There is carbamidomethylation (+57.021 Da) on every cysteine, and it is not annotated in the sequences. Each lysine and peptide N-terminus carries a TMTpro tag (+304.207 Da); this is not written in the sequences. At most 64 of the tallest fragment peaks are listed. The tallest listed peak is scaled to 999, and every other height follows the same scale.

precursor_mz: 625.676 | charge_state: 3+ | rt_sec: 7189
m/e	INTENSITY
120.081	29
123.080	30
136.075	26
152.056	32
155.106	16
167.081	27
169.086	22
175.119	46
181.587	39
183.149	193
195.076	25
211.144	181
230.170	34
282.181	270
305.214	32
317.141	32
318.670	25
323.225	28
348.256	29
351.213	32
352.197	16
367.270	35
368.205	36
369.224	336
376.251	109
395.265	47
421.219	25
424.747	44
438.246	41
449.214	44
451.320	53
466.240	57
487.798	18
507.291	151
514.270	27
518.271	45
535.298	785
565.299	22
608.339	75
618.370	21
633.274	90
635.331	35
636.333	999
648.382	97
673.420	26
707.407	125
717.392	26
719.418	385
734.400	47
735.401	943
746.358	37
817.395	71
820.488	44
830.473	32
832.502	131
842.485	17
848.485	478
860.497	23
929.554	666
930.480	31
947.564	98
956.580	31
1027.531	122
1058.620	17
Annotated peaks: y1 175.119 | LP-CO internal 183.149 | LP internal 211.144 | PLA internal 282.181 | cleaved tag 305.214 | y5^2 317.141 | a1 348.256 | y3-H2O 351.213 | y3-NH3 352.197 | y3 369.224 | b1 376.251 | LPLA internal 395.265 | y4-H3PO4 438.246 | b2 507.291 | y9^2 514.270 | y5-H3PO4 535.298 | a3 608.339 | y5 633.274 | b3 636.333 | y6-H3PO4 648.382 | a4 707.407 | b4-H2O 717.392 | y7-H3PO4 719.418 | b4 735.401 | y6 746.358 | y7 817.395 | a5 820.488 | b5-H2O 830.473 | y8-H3PO4 832.502 | b5 848.485 | y9-H3PO4 929.554 | y8 930.480 | y9 1027.531 | b7 1058.620
Peptide: AMEVLPLALPS(+79.97)PPR
Confidence: high
Explained intensity: 87%; Bonds covered: 11 of 13; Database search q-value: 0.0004; Protein match: ATPase family, AAA domain containing 2B (Atad2b, E9Q166); Measured neutral mass: 1874.006 Da; Order taken from the database: P10-S11

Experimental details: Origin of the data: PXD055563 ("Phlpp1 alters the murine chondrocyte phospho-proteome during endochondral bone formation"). The sample material stems from Mus musculus. Recorded for this sample: material: chondrocytes; extract: phosphopeptide enriched (Fe-NTA); fraction: 07. Digestion of the proteins employed trypsin. Acquired on Orbitrap Fusion Lumos.